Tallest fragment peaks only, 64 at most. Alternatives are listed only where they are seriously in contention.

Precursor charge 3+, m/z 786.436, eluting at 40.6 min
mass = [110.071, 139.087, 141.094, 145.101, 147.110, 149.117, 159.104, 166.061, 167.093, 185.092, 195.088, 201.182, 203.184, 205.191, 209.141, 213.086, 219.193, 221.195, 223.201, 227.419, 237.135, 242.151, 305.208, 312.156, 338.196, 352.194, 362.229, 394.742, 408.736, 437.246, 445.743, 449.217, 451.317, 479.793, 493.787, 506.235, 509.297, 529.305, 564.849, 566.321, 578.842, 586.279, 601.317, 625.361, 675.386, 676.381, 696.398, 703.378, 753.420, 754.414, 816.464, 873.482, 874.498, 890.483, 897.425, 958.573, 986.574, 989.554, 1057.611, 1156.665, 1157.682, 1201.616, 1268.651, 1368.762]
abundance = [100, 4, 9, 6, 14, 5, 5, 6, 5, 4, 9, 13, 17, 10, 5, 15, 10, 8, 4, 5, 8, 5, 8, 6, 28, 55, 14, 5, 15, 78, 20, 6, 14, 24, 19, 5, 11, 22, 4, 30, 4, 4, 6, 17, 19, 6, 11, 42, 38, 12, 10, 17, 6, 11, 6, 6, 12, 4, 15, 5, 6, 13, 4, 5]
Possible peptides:
1) [iTRAQ8plex]-GFGHIGIAVPDVHGAC[Propionamide]K[iTRAQ8plex] (prob. 0.90)
Modifications: an iTRAQ 8-plex tag on the N-terminus, propionamide on C16 and an iTRAQ 8-plex tag on K17 | Monoisotopic mass: 2356.2935 Da | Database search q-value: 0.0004 | Source protein: lactoylglutathione lyase (GLO1, A0A8C2RV78) | Species: Capra hircus | Residues whose order the peaks leave open: P10-D11
Marked peaks: 451.317 y1, 625.361 y2, 696.398 y3, 753.420 y4, 890.483 y5, 445.743 y5++, 989.554 y6, 1201.616 y8, 601.317 y8++, 362.229 b1, 509.297 b2, 566.321 b3, 703.378 b4, 352.194 b4++, 816.464 b5, 408.736 b5++, 873.482 b6, 437.246 b6++, 986.574 b7, 493.787 b7++, 1057.611 b8, 529.305 b8++, 1156.665 b9, 578.842 b9++, 1368.762 b11, 675.386 a4, 958.573 a7, 167.093 internal GH-CO, 185.092 internal PD-CO, 195.088 internal GH, 209.141 internal VH-CO, 213.086 internal PD, 237.135 internal VH, 242.151 internal GIA, 312.156 internal VPD, 506.235 internal PDVHG, 110.071 imm. H

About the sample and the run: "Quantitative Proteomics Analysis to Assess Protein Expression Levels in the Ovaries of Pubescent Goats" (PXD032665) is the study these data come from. Sample origin: Capra hircus. Protein cleavage by trypsin. The spectra were recorded on Q Exactive HF.